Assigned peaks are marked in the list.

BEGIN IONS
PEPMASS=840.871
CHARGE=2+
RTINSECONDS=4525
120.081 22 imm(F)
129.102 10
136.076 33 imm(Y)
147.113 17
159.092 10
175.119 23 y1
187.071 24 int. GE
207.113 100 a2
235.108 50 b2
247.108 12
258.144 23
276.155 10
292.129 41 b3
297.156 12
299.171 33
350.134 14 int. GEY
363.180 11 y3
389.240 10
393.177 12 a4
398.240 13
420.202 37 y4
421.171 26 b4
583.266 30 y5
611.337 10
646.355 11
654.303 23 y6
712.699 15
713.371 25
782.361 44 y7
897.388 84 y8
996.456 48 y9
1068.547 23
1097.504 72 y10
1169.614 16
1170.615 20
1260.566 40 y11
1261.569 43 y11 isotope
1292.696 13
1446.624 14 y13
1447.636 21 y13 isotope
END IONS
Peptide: SFGEYTVDQAYGGMR (confidence 99%)
PTMs: none
Molecular formula: C73H105N19O25S
Theoretical neutral mass: 1679.7250 Da
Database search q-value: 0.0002
Measured neutral mass: 1679.727 Da
Order taken from the database: S1-F2, G13-M14
Likely interfering peptide: IGQVITHNAVWALEK, 2+, precursor 839.97. Ions: 147.113 y1, 276.155 y2, 299.171 b3, 389.240 y3, 398.240 b4, 646.355 y5

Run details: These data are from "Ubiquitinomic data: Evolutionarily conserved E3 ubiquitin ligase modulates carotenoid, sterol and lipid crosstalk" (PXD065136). The sample was obtained from Phaffia rhodozyma. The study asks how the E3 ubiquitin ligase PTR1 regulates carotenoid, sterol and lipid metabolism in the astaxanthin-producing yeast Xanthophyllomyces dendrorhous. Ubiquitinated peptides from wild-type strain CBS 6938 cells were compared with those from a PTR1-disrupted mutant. Experimental condition: strain: CBS 6938; genotype: wild type; material: cells; time: 12 h culture; extract: K-ε-GG ubiquitin remnant peptide enrichment. Enzyme used for proteolysis: trypsin. Data were collected with HCD fragmentation on Q Exactive HF-X.